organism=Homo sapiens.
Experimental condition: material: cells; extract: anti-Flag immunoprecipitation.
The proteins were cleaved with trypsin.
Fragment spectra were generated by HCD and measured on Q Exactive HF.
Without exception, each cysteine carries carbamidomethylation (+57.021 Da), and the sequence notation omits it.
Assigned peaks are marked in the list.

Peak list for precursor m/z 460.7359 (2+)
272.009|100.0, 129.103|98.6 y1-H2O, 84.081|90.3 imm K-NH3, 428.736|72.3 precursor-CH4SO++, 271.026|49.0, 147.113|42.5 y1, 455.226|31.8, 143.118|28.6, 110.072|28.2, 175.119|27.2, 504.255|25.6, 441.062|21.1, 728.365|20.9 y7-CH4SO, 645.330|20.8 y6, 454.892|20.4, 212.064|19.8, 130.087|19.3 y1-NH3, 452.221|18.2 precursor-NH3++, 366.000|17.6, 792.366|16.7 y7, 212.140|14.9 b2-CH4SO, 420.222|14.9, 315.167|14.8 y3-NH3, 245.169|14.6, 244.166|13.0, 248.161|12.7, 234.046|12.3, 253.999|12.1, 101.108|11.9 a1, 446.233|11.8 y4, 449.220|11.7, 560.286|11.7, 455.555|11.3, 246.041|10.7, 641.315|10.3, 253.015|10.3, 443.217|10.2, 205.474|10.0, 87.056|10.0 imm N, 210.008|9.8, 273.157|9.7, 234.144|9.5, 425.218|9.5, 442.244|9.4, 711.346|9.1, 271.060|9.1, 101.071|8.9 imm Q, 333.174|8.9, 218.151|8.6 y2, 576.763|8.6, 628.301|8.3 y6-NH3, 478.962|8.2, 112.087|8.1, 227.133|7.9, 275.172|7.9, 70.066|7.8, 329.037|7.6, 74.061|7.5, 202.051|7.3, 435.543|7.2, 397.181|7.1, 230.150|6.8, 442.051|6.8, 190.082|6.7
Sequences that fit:
- KM(ox)QANNAK: 90%
Theoretical neutral mass: 919.4546 Da
Explained intensity: 41%
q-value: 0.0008
Order not shown by the fragments: Q3-A4